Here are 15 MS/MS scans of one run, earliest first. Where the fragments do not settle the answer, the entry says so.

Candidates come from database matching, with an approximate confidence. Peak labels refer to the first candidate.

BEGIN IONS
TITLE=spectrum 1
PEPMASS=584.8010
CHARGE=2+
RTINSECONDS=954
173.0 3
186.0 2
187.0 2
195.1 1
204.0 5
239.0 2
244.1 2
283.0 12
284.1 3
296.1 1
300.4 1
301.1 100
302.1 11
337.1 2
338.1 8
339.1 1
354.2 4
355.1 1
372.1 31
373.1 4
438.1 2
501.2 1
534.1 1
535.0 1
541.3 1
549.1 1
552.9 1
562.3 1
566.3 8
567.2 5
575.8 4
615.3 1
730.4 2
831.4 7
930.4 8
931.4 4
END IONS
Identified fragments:
m/z 239.0: b2
m/z 338.1: b3
m/z 575.8: precursor-H2O^2+
m/z 831.4: y8
m/z 930.4: y9
m/z 931.4: y9 isotope
Best candidate: THVTN[Deamidated]NPGTVK, probability 0.75; alternatively THVTNN[Deamidated]PGTVK, probability 0.10; alternatively something else, probability 0.15

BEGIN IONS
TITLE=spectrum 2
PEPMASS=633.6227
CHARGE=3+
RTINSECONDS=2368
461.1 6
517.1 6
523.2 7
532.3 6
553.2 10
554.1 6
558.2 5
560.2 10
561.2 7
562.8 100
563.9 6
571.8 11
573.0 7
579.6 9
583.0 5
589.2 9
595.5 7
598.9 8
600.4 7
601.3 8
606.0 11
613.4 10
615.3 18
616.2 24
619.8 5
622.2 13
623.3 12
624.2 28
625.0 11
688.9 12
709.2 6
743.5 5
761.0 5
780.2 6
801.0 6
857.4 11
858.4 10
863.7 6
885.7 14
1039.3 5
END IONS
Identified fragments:
m/z 523.2: b5
m/z 553.2: y14^3+
m/z 560.2: y9^2+
m/z 615.3: y10-H2O^2+
m/z 622.2: y5
m/z 624.2: y10^2+
m/z 688.9: y11^2+
m/z 761.0: y13^2+
m/z 885.7: y15^2+
Best candidate: KIHSGEKAHQ[Deamidated]C[Carbamidomethyl]EEC[Carbamidomethyl]GK, probability 0.45; alternatively ALDLDSSC[Carbamidomethyl]KEAADGYQR, probability 0.15; alternatively something else, probability 0.40

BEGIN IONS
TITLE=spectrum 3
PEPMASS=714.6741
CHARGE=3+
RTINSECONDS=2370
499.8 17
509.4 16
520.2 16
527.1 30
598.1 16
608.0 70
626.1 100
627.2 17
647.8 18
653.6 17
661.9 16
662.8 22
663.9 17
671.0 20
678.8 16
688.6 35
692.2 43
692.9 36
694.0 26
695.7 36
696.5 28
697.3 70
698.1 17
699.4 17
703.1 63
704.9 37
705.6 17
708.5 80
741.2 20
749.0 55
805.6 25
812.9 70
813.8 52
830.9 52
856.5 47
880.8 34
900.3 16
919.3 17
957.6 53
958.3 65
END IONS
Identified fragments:
m/z 499.8: y12^3+
m/z 520.2: y8^2+
m/z 692.2: y11^2+
m/z 708.5: precursor-H2O^3+
m/z 749.0: y12^2+ or b14^2+
m/z 812.9: y14^2+
m/z 856.5: y15^2+
m/z 900.3: y16^2+
m/z 957.6: y17^2+
Best candidate: QVDSSGAIDTQQHEEVELR with an M+1 precursor, probability 0.25; alternatively Q[Deamidated]VDSSGAIDTQQHEEVELR, probability 0.05; alternatively something else, probability 0.70

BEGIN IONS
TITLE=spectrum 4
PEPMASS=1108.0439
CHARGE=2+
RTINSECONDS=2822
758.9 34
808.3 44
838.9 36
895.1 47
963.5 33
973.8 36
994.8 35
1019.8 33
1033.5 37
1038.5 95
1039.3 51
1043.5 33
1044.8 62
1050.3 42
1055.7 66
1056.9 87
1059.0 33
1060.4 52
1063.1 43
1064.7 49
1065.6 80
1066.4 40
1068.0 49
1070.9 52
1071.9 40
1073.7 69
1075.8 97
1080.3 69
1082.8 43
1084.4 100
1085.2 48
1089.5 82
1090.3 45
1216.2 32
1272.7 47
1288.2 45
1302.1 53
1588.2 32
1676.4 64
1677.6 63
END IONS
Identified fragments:
m/z 808.3: y7
m/z 838.9: y15^2+
m/z 1038.5: y9
m/z 1064.7: b10
m/z 1676.4: y15
m/z 1677.6: y15 isotope
Best candidate: ILAQITGTEHLTESENDN[Deamidated]TK, probability 0.35; alternatively ILAQITGTEHLTESEN[Deamidated]DNTK, probability 0.30; alternatively something else, probability 0.35

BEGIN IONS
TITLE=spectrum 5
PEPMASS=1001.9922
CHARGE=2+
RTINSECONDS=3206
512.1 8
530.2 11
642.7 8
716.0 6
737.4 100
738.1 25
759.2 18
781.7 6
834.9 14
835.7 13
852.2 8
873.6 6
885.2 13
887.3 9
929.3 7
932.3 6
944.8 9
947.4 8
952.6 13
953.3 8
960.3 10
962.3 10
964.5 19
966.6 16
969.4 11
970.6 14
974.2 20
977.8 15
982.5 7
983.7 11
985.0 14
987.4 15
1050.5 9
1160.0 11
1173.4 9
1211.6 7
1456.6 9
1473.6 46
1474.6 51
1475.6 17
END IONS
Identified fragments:
m/z 512.1: b6-H2O
m/z 530.2: b6
m/z 737.4: y14^2+
m/z 759.2: y7
m/z 887.3: y8
m/z 944.8: y19^2+
m/z 1050.5: y9
m/z 1456.6: y14-NH3
m/z 1473.6: y14
m/z 1474.6: y14 isotope
Best candidate: NTN[Deamidated]AGAPPGTAYQSPLSLSR, probability 0.65; alternatively N[Deamidated]TNAGAPPGTAYQSPLSLSR, probability 0.15; alternatively something else, probability 0.20

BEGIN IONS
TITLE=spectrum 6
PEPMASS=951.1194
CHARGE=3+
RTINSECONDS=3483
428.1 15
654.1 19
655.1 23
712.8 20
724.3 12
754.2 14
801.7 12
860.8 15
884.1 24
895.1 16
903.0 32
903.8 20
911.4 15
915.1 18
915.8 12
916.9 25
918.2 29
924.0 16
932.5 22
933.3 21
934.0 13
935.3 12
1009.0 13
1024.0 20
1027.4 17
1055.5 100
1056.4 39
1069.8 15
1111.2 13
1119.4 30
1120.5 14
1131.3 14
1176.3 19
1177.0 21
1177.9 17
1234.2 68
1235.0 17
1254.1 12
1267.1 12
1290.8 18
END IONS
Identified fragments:
m/z 724.3: b7-H2O
m/z 934.0: y17^2+
m/z 1055.5: y19^2+
m/z 1119.4: y20^2+ or b21^2+
m/z 1177.0: y21^2+
m/z 1234.2: y22^2+
m/z 1290.8: y23^2+
Best candidate: EAALNN[Deamidated]QPM[Oxidation]QVMAEPSNEPAPALFHK, probability 0.45; alternatively EAALN[Deamidated]NQPM[Oxidation]QVMAEPSNEPAPALFHK, probability 0.25; alternatively EAALNNQ[Deamidated]PM[Oxidation]QVMAEPSNEPAPALFHK, probability 0.10; alternatively something else, probability 0.20

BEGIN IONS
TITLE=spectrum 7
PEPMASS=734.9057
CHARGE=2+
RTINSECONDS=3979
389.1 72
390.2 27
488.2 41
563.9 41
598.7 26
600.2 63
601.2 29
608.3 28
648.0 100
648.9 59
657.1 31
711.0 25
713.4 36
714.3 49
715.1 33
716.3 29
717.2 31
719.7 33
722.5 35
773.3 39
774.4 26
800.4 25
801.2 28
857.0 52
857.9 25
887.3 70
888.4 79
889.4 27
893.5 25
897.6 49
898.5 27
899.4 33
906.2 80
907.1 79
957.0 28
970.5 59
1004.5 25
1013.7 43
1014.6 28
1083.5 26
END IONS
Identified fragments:
m/z 600.2: y6
m/z 601.2: y6 isotope
m/z 713.4: y7
m/z 899.4: y9
m/z 970.5: y10
m/z 1083.5: y11
Best candidate: GN[Deamidated]NVLADAIPITAAK, probability 0.50; alternatively GNN[Deamidated]VLADAIPITAAK, probability 0.20; alternatively something else, probability 0.30

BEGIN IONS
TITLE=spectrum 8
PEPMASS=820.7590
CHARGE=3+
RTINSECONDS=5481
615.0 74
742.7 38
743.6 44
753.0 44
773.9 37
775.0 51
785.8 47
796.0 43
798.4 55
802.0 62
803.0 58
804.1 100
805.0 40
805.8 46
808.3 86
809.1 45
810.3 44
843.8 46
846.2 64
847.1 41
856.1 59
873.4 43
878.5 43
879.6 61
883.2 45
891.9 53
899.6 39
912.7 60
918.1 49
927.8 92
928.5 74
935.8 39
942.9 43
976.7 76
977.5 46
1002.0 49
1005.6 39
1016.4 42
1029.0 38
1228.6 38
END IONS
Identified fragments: none made
Best candidate: no reliable match

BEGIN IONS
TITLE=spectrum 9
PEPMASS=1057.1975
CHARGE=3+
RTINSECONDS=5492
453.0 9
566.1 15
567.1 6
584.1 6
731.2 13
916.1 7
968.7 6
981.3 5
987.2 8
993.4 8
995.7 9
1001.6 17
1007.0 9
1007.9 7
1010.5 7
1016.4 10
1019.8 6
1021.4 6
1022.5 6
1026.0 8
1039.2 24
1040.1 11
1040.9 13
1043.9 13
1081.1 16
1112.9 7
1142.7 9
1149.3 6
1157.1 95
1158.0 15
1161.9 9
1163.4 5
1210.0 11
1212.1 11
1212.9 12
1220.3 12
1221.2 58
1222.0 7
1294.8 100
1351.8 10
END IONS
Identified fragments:
m/z 968.7: b22^2+
m/z 1007.0: y21-H2O^2+ or y33-H2O^3+
m/z 1016.4: y21^2+
Best candidate: MP[Oxidation]GGPKPGGGPGMGAPGGHPKPPHRGGGEPRGGR with an M+2 precursor, probability 0.20; alternatively M[Oxidation]PGGPKPGGGPGMGAPGGHPKPPHRGGGEPRGGR with an M+2 precursor, probability 0.10; alternatively MPGGPKPGGGPGMGAP[Oxidation]GGHPKPPHRGGGEPRGGR with an M+2 precursor, probability 0.10; alternatively MPGGPKP[Oxidation]GGGPGMGAPGGHPKPPHRGGGEPRGGR with an M+2 precursor, probability 0.05; alternatively something else, probability 0.55

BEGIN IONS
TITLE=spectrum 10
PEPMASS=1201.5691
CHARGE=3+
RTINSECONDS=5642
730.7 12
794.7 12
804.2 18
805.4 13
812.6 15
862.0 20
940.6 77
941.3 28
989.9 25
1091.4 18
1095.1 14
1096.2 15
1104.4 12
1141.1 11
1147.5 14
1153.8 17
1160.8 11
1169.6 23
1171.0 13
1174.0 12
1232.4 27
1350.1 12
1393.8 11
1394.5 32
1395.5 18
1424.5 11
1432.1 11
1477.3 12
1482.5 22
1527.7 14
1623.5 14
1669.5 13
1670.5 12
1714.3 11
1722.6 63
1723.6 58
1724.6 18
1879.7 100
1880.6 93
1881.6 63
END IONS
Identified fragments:
m/z 812.6: b14^2+
m/z 862.0: b15^2+
m/z 940.6: y16^2+
m/z 989.9: y17^2+
m/z 1091.4: b9-H2O
m/z 1104.4: b20^2+
m/z 1394.5: y11
m/z 1395.5: y11 isotope
m/z 1424.5: b26-H2O^2+
m/z 1623.5: b14
m/z 1669.5: y14
m/z 1670.5: y14 isotope
m/z 1714.3: b30^2+
m/z 1722.6: b15
m/z 1723.6: b15 isotope
m/z 1879.7: y16
m/z 1880.6: y16 isotope
Best candidate: EGREFDYVINDLTAVPISTSPEEDSTWDFLR with an M+1 precursor, probability 0.60; alternatively something else, probability 0.40

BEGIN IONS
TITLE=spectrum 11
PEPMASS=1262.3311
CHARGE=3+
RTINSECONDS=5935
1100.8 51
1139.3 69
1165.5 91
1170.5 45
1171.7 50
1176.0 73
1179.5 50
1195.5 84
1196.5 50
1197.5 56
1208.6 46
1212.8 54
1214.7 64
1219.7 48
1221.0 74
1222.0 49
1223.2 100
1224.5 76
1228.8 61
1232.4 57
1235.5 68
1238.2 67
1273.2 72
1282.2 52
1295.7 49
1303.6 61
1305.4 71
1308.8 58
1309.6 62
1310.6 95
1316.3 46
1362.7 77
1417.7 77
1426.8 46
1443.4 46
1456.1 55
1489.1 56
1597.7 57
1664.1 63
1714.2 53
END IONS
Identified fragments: none made
Best candidate: none found

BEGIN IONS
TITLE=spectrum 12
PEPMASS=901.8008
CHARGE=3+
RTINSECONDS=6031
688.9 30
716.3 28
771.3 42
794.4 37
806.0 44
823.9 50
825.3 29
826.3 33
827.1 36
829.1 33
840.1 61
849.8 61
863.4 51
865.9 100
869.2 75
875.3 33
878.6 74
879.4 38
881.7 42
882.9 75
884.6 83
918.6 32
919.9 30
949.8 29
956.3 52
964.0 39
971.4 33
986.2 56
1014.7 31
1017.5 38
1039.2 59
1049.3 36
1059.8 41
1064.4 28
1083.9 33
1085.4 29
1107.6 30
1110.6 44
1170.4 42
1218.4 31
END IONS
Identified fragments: none made
Best candidate: none found

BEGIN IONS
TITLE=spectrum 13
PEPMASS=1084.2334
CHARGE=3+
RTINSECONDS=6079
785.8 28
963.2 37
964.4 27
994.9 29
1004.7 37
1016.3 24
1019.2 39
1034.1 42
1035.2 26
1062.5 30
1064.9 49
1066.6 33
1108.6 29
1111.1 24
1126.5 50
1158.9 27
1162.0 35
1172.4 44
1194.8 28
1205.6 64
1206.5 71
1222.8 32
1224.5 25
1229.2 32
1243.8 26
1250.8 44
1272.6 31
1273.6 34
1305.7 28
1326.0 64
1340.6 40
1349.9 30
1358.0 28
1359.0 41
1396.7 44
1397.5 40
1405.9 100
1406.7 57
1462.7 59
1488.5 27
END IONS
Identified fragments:
m/z 963.2: y18^2+
m/z 1126.5: y21^2+
m/z 1194.8: b12-H2O
m/z 1243.8: y23^2+
m/z 1272.6: y24^2+
m/z 1358.0: b27^2+
m/z 1405.9: y27^2+
m/z 1462.7: y28^2+
m/z 1488.5: b29^2+
Best candidate: NLVLPGIGSFTIIDGNLVSGEDAGNNFFLQK with an M+1 precursor, probability 0.35; alternatively something else, probability 0.65

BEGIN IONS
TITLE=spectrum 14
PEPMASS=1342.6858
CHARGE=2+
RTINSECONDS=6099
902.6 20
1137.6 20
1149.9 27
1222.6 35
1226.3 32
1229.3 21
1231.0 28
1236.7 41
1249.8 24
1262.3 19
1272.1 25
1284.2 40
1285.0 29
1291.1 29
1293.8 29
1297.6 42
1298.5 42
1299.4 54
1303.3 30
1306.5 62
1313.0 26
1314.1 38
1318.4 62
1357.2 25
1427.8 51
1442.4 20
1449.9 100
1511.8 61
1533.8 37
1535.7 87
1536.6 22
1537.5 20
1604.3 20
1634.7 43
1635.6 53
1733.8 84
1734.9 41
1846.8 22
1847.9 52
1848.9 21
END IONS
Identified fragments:
m/z 1535.7: y13
m/z 1536.6: y13 isotope
m/z 1634.7: y14
m/z 1635.6: y14 isotope
m/z 1733.8: y15
m/z 1734.9: y15 isotope
m/z 1846.8: y16
Best candidate: YSPDC[Carbamidomethyl]TIIVVSNPVDILTYVTWK with an M+1 precursor, probability 0.25; alternatively YSPDC[Carbamidomethyl]TIIVVSN[Deamidated]PVDILTYVTWK, probability 0.10; alternatively something else, probability 0.65

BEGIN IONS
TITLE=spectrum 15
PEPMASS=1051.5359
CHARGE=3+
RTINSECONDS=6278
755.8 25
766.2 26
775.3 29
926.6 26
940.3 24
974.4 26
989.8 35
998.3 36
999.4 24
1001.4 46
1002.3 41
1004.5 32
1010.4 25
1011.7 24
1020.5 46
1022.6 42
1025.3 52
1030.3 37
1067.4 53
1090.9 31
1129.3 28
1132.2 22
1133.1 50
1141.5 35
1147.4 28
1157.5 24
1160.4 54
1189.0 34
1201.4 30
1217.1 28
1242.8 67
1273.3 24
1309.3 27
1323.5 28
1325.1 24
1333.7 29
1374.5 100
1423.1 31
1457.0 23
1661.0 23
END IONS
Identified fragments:
m/z 775.3: y7
m/z 1001.4: y9
m/z 1010.4: b19-H2O^2+
m/z 1030.3: b10
m/z 1189.0: b22^2+
m/z 1201.4: y11
m/z 1323.5: y24-H2O^2+
m/z 1374.5: b25^2+
Best candidate: VGEMAPPNAYTVTDLVEYSIIIEQLSNGK with an M+1 precursor, probability 0.40; alternatively something else, probability 0.60

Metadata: Digest: trypsin. For these spectra the fragmentation method was CID. MS2 resolution: low (0.5 m/z tolerance).